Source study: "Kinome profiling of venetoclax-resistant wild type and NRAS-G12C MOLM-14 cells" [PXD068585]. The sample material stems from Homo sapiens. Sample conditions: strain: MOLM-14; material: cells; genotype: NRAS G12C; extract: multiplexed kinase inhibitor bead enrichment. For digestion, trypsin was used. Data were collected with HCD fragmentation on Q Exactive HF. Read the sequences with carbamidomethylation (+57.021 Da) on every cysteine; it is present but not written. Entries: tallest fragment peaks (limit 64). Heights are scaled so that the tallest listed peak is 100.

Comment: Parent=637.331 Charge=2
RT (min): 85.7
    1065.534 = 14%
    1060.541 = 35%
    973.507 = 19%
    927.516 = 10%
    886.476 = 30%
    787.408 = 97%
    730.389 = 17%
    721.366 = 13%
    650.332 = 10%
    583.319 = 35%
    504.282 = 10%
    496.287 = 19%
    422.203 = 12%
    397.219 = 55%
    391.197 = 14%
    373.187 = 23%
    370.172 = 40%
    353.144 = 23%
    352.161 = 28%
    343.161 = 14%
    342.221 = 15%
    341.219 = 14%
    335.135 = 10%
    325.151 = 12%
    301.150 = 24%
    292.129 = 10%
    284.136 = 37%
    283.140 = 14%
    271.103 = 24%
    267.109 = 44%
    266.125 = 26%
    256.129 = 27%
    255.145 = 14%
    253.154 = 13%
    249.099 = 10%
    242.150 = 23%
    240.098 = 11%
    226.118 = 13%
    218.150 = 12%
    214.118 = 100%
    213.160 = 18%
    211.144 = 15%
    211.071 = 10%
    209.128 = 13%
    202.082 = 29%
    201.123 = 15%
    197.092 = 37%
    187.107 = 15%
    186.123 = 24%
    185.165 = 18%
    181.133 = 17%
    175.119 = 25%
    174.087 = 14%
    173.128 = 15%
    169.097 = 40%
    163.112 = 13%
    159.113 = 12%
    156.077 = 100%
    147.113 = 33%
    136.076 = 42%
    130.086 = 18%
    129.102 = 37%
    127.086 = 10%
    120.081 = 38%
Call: VNSSVGFSVLQH - very strong
Modified residues: none; Intensity explained: 63%; Backbone bonds with an ion: 10 of 11; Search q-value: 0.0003; Species: Homo sapiens; Neutral mass: 1272.647 Da; Termini: one end was not made by the enzyme; Stretches of unproven order: V1-N2
Fragment assignments: 214.118 b2 | 156.077 y1 | 787.408 y7 | 397.219 y3 | 267.109 y2-NH3 | 370.172 b4-H2O | 169.097 int SV-H2O | 120.081 imm. F | 284.136 y2 | 197.092 b2-NH3 | 583.319 y5 | 1060.541 y10 | 886.476 y8 | 202.082 int NS | 266.125 y2-H2O | 186.123 a2 | 301.150 b3 | 242.150 int LQ | 973.507 y9 | 496.287 y4 | 185.165 int VL-CO | 213.160 int VL | 730.389 y6 | 187.107 int SV | 391.197 int SVGF | 174.087 int NS-CO | 283.140 b3-H2O | 341.219 int VLQ | 159.113 int SV-CO | 292.129 int GFS